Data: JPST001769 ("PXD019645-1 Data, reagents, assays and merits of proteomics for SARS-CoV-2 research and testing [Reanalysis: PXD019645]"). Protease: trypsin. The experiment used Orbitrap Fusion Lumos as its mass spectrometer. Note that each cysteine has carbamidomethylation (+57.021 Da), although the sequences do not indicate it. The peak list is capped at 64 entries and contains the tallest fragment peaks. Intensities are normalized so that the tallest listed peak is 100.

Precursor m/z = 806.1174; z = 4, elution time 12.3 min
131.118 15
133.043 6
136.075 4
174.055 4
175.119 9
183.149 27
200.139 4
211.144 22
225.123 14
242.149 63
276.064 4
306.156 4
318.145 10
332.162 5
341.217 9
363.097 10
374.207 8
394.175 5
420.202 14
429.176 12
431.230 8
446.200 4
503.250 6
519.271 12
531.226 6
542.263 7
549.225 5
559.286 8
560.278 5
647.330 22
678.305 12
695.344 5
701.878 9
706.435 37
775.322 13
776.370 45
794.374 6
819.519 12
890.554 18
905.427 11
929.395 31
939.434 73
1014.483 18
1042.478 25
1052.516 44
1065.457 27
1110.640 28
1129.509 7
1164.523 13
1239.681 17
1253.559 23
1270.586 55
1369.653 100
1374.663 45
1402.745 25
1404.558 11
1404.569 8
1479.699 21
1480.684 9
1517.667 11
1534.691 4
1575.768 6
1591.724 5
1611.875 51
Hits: {"CMTRPEPGISCDLIGCPLVCGAVFHSCK": 0.99}
Mods: only the fixed ones; Theoretical neutral mass: 3220.4418 Da; Precursor mass error: -0.4 ppm; Intensity explained: 21%; Backbone bonds with an ion: 14 of 27; Precursor neutral mass: 3220.440 Da; Residues whose order the peaks leave open: C1-R4, P5-E6, P7-G8, C11-D12, P17-L18, G21-V23, F24-H25, S26-K28
Peak identities:
* 133.04 = a1
* 363.10 = SCD internal
* 394.18 = y3
* 549.23 = b4
* 678.31 = y5
* 775.32 = b6
* 905.43 = y8
* 929.40 = b8
* 1014.48 = a9
* 1042.48 = b9
* 1065.46 = y9
* 1129.51 = b10
* 1164.52 = y10
* 1374.66 = y12
* 1404.57 = b12
* 1534.69 = y13
* 1591.72 = y14